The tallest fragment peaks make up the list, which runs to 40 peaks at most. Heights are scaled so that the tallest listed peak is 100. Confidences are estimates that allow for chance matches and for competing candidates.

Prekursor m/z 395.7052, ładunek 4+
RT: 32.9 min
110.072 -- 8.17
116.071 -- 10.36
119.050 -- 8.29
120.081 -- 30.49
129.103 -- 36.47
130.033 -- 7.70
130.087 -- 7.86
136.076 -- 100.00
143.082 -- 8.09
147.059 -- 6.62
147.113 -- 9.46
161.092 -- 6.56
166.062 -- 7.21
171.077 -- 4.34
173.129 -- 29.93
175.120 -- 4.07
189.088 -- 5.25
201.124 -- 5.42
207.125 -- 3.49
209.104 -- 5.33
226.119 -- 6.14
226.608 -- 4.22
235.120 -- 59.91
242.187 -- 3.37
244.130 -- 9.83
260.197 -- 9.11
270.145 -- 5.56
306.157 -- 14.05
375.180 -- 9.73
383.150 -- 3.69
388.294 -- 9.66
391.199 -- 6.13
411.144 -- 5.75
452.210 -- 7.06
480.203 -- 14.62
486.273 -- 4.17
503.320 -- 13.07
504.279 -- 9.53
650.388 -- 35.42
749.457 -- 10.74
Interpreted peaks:
y1 +K: 147.113
y2 +L: 260.197
y3 +K: 388.294
y4 +D: 503.320
y5 +F: 650.388
y6 +V: 749.457
b2 +PH: 235.120
b3 +A: 306.157
b4 +C[+71.0371]: 480.203
y1-H2O: 129.103
y1-NH3: 130.087
y2-H2O: 242.187
a2: 207.125
a4: 452.210
parent-H2O^4: 391.199
int(ST-CO): 161.092
int(ST-H2O): 171.077
int(TV-CO): 173.129
int(ST): 189.088
int(TV): 201.124
int(HA): 209.104
int(DK): 244.130
int(HAC[+71.0371]): 383.150
int(FDKL): 504.279
immonium H: 110.072
immonium F: 120.081
immonium Y: 136.076
Top hit: PHAC[+71.0371]YSTVFDKLK 99%
Elemental formula: C72H110N18O20S
Precursor error: +3.3 ppm
Cleavages seen: 9 of 12
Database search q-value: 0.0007
Neutral mass: 1578.792 Da

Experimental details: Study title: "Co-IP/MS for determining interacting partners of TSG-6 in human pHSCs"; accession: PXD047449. The sample was obtained from Homo sapiens. The sample: material: primary hepatic stellate cells; treatment: vehicle (PBS); time: 1 h; extract: anti-His tag co-immunoprecipitation. The protease used was trypsin. Run on Orbitrap Fusion, fragmented with HCD.